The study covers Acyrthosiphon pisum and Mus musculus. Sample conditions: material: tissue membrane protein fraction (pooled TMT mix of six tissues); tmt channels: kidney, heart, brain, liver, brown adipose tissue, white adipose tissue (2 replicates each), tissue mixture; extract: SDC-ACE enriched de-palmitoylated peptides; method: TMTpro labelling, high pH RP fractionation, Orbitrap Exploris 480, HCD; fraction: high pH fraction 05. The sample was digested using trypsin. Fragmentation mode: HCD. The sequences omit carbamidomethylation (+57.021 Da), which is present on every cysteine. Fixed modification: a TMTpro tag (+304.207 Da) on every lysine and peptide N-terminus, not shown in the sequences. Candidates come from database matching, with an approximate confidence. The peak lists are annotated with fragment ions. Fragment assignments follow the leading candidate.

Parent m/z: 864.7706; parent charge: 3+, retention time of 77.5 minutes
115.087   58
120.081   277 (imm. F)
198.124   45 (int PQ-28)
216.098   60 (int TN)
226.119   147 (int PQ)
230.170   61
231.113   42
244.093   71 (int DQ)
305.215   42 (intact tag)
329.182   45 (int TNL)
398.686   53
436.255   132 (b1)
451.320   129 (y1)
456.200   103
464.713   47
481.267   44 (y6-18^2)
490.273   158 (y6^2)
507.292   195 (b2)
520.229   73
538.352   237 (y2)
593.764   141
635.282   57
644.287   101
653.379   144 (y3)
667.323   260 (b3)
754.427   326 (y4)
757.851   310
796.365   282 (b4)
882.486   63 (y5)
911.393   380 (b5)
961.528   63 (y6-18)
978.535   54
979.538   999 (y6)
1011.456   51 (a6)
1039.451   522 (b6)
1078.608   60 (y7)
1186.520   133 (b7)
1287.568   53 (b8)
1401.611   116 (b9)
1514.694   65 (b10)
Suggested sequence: MACEDQFTNLVPQTDSK
Certainty: high, 99%
PTMs: only the fixed ones
Molecular formula: C98[13C]14H180N24[15N]4O37S2
Calculated monoisotopic mass: 2591.2857 Da
Error: +1.7 ppm
Matched intensity: 82%
Bond coverage: 16 of 16
From protein: Aldehyde oxidase 3 (Aox3, G3X982)
Position in protein: 1309-1325
Organism: Mus musculus
Neutral mass: 2591.290 Da
Stretches of unproven order: none